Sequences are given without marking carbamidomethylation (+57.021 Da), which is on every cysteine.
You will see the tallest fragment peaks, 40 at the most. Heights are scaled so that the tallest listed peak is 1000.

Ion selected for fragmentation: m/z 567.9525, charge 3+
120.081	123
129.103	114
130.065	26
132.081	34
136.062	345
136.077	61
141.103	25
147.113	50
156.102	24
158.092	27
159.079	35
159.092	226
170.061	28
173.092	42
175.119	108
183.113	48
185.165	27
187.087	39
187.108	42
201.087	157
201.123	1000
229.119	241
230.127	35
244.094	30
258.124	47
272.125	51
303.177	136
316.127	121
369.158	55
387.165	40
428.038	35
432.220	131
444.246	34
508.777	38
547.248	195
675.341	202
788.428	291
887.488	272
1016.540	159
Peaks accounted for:
- y1, 175.119
- y2, 303.177
- y3, 432.220
- y4, 547.248
- y5, 675.341
- y6, 788.428
- y7, 887.488
- y7^2+, 444.246
- y8, 1016.540
- y8^2+, 508.777
- b2, 229.119
- y1-17, 158.092
- a2, 201.123
- internal AE-28, 173.092
- internal AE, 201.087
- internal AW-28, 230.127
- internal AW, 258.124
- internal AEA, 272.125
- internal WE, 316.127
- internal EAW-18, 369.158
- internal EAW, 387.165
- imm. W, 159.092
ID: DLAEAWEVLKDEQR [99%]
Theoretical neutral mass: 1700.8370 Da; Bonds covered: 9 of 13

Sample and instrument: The sample was obtained from Klebsiella pneumoniae. Sample conditions: extract: phosphopeptide enrichment. Protein cleavage by trypsin. Instrument | TripleTOF 5600.